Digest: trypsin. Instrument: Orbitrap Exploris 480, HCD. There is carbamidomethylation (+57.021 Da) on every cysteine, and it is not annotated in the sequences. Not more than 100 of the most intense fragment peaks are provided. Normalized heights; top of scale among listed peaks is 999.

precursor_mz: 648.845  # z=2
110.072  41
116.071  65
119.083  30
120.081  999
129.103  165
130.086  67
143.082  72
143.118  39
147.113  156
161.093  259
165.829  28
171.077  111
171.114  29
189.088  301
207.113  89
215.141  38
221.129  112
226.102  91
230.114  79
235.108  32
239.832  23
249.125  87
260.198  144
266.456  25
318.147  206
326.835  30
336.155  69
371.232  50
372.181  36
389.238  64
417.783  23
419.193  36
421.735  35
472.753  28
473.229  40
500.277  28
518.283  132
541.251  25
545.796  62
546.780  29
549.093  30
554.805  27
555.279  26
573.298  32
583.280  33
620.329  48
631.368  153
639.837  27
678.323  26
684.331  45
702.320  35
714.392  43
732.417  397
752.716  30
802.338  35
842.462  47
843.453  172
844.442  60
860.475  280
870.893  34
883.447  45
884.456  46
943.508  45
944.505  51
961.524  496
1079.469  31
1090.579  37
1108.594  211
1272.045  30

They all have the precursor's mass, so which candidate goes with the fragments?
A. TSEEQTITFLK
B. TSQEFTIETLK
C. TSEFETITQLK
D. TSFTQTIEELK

D, that is, TSFTQTIEELK.

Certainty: 0.90
Ion assignments: imm. F 120.081, y1-H2O 129.103, y1-NH3 130.086, y1 147.113, a2 161.093, b2-H2O 171.077, b2 189.088, internal SF-CO 207.113, internal TI 215.141, internal FT-CO 221.129, internal TQ 230.114, internal SF 235.108, internal FT 249.125, y2 260.198, b3-H2O 318.147, b3 336.155, y3-H2O 371.232, internal IEE 372.181, y3 389.238, b4-H2O 419.193, y7-H2O 2+ 421.735, y8-NH3 2+ 472.753, internal TIEE 473.229, y4-H2O 500.277, y4 518.283, y9-H2O 2+ 545.796, y9 2+ 554.805, y5 631.368, precursor-H2O 2+ 639.837, y6 732.417, y7-H2O 842.462, y7-NH3 843.453, y7 860.475, y8-H2O 943.508, y8-NH3 944.505, y8 961.524, y9-H2O 1090.579, y9 1108.594